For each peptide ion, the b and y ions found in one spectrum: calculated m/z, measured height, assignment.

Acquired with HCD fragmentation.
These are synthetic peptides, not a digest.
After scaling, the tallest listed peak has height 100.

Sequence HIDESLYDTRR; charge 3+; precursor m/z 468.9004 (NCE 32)
	{175.119, 23} y1
	{216.638, 71} y3++
	{251.150, 25} b2
	{274.151, 2} y4++
	{348.172, 4} b6++
	{355.683, 3} y5++
	{366.177, 5} b3
	{412.225, 3} y6++
	{432.268, 11} y3
	{455.741, 22} y7++
	{495.220, 6} b4
	{520.262, 51} y8++
	{547.295, 5} y4
	{577.775, 100} y9++
	{582.252, 10} b5
	{634.318, 85} y10++
	{695.336, 5} b6
	{973.426, 5} b8

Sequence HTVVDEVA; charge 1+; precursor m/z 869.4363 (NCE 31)
	{239.114, 100} b2
	{338.182, 47} b3
	{437.251, 41} b4
	{552.278, 44} b5
	{681.320, 59} b6
	{780.389, 34} b7

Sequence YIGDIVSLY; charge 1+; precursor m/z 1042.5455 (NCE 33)
	{182.081, 2} y1
	{277.155, 38} b2
	{295.165, 7} y2
	{334.176, 6} b3
	{382.197, 4} y3
	{449.203, 100} b4
	{481.266, 1} y4
	{562.287, 25} b5
	{661.356, 7} b6
	{748.388, 9} b7
	{861.472, 1} b8

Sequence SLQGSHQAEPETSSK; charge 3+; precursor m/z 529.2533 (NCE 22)
	{201.123, 26} b2
	{324.664, 13} y6++
	{329.182, 5} b3
	{405.199, 3} b8++
	{422.225, 1} y4
	{469.720, 12} b9++
	{557.262, 2} y10++
	{600.778, 3} y11++
	{629.289, 54} y12++
	{648.320, 22} y6
	{693.318, 100} y13++
	{749.860, 1} y14++
	{777.362, 2} y7
	{809.390, 1} b8
	{848.400, 2} y8
	{938.433, 4} b9

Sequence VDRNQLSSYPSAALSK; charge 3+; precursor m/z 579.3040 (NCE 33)
	{147.113, 5} y1
	{215.103, 1} b2
	{234.145, 12} y2
	{307.156, 11} b5++
	{337.198, 54} y7++
	{347.229, 12} y3
	{363.698, 5} b6++
	{371.204, 3} b3
	{407.214, 5} b7++
	{418.266, 10} y4
	{418.729, 4} y8++
	{450.730, 2} b8++
	{485.247, 4} b4
	{489.303, 11} y5
	{576.335, 23} y6
	{613.305, 30} b5
	{673.388, 100} y7
	{726.389, 11} b6
	{795.400, 3} b15++
	{813.421, 6} b7
	{818.918, 1} y15++
	{836.451, 7} y8
	{900.453, 22} b8
	{923.483, 8} y9
	{1010.515, 9} y10
	{1063.517, 8} b9

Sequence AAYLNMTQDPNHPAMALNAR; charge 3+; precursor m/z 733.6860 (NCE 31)
	{143.081, 6} b2
	{175.119, 5} y1
	{246.156, 4} y2
	{306.145, 48} b3
	{360.199, 5} y3
	{419.229, 4} b4
	{422.229, 5} y8++
	{473.283, 5} y4
	{490.758, 9} y9++
	{533.272, 2} b5
	{544.320, 8} y5
	{547.780, 2} y10++
	{596.306, 53} y11++
	{653.820, 11} y12++
	{664.312, 2} b6
	{675.361, 8} y6
	{717.849, 9} y13++
	{746.398, 9} y7
	{768.373, 39} y14++
	{833.893, 23} y15++
	{843.451, 100} y8
	{890.914, 39} y16++
	{947.457, 13} y17++
	{980.509, 13} y9
	{1028.988, 2} y18++
	{1094.552, 3} y10
	{1105.498, 1} b10
	{1191.605, 31} y11
	{1306.632, 7} y12
	{1434.691, 3} y13
	{1535.738, 1} y14

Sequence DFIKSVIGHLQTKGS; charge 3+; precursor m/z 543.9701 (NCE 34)
	{106.050, 32} y1
	{163.071, 26} y2
	{263.103, 100} b2
	{291.166, 24} y3
	{317.182, 3} y6++
	{376.187, 12} b3
	{385.711, 32} y7++
	{392.214, 26} y4
	{414.222, 18} y8++
	{470.764, 18} y9++
	{499.277, 47} b9++
	{504.282, 3} b4
	{520.273, 29} y5
	{555.819, 15} b10++
	{563.814, 74} y11++
	{591.314, 9} b5
	{619.848, 15} b11++
	{627.862, 71} y12++
	{633.357, 38} y6
	{670.372, 9} b12++
	{684.404, 29} y13++
	{690.382, 9} b6
	{734.420, 6} b13++
	{770.416, 6} y7
	{803.466, 6} b7
	{827.437, 15} y8
	{860.488, 12} b8
	{940.521, 9} y9
	{997.547, 3} b9
	{1126.621, 6} y11